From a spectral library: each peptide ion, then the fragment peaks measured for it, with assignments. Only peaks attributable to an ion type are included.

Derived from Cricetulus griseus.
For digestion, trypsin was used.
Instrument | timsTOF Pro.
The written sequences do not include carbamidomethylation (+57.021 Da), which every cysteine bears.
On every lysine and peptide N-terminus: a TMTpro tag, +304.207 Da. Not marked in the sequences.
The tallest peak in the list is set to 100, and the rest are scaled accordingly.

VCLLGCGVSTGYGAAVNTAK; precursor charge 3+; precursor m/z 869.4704
BEGIN PEAKS
(136.077,100) <immonium Y>
(404.283,13) <b1>
(451.319,33) <y1>
(522.355,41) <y2>
(564.312,21) <b2>
(623.402,36) <y3>
(677.393,59) <b3>
(737.442,98) <y4>
(790.479,78) <b4>
(819.491,15) <y5-NH3>
(836.511,56) <y5>
(847.500,46) <b5>
(907.553,44) <y6>
(1007.531,47) <b6>
(1035.605,27) <y8>
(1064.550,53) <b7>
(1163.618,76) <b8>
(1250.651,26) <b9>
(1333.682,16) <b10-H2O>
END PEAKS
Confidence: 0.99